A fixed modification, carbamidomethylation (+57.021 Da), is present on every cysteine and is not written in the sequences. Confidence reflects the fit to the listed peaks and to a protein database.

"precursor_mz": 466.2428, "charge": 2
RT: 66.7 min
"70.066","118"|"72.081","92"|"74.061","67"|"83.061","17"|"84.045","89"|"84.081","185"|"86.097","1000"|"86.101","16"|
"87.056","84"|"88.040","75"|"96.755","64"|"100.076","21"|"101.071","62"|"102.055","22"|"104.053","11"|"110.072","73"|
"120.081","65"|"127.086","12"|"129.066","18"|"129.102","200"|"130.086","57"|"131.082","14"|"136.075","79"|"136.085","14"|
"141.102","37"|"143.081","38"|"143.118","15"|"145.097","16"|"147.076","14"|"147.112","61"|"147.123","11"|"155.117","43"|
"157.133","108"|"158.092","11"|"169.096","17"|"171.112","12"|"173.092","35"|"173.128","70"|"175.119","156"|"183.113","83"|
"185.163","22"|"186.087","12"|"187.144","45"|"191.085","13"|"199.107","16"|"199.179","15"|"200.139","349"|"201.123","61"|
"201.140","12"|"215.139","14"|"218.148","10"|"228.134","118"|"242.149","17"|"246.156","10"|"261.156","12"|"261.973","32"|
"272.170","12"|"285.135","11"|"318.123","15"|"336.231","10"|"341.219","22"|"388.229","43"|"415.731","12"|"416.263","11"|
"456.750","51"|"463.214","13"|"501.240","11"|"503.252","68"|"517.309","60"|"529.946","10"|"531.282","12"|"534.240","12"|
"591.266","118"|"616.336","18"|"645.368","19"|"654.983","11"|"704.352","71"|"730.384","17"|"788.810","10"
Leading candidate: NLLGAQCR
Certainty: 0.98
Alternatives: -
Modified residues: only the fixed ones
Precursor mass error: +0.5 ppm
Share of listed intensity explained: 48%
Backbone bonds with an ion: 5 of 7
Order not fixed by the main ion series: N1-L2, Q6-C7
Peak assignments: 84.045 [imm(Q-NH3)], 86.097 [imm(L/I)], 87.056 [a1], 101.071 [imm(Q)], 129.066 [int. GA], 143.118 [int. LG-CO], 158.092 [y1-NH3], 171.112 [int. LG], 175.119 [y1], 200.139 [a2], 201.140 [a2 iso1], 228.134 [b2], 242.149 [int. LGA], 318.123 [y2-NH3], 341.219 [b3], 463.214 [y3], 534.240 [y4], 591.266 [y5], 704.352 [y6]

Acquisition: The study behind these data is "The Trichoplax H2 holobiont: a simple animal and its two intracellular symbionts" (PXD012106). The sample material stems from Trichoplax sp. H2. Conditions of this sample: material: whole animals. Enzymatic digestion was performed using trypsin. Acquisition details: instrument Q Exactive, fragmentation HCD.